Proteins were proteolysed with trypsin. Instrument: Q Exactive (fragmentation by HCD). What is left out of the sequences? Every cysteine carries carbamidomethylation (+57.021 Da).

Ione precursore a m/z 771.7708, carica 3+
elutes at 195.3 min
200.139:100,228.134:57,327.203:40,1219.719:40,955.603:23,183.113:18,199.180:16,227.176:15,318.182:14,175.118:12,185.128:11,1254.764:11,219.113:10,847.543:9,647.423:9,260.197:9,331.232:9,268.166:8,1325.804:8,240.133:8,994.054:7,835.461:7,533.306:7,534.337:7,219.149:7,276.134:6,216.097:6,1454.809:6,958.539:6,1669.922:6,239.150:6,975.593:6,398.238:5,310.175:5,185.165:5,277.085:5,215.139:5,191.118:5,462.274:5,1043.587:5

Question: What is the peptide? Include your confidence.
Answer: NLVAFVSQEAGNKPVLLAMALK
P(correct): 99%

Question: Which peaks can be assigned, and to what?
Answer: 200.139 is a2; 228.134 is b2; 327.203 is b3; 955.603 is y9; 199.180 is int. LL-CO; 227.176 is int. LL; 318.182 is int. VAF; 185.128 is int. LA; 1254.764 is y12; 219.113 is int. AF; 260.197 is y2; 331.232 is y3; 1325.804 is y13; 994.054 is y19++; 835.461 is y16++; 533.306 is y5; 216.097 is int. SQ; 958.539 is y18++; 1669.922 is y16; 398.238 is b4; 310.175 is b3-NH3; 191.118 is int. AF-CO; 462.274 is y4; 1043.587 is y20++

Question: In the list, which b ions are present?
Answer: b2, b3 and b4.

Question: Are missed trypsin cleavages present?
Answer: None.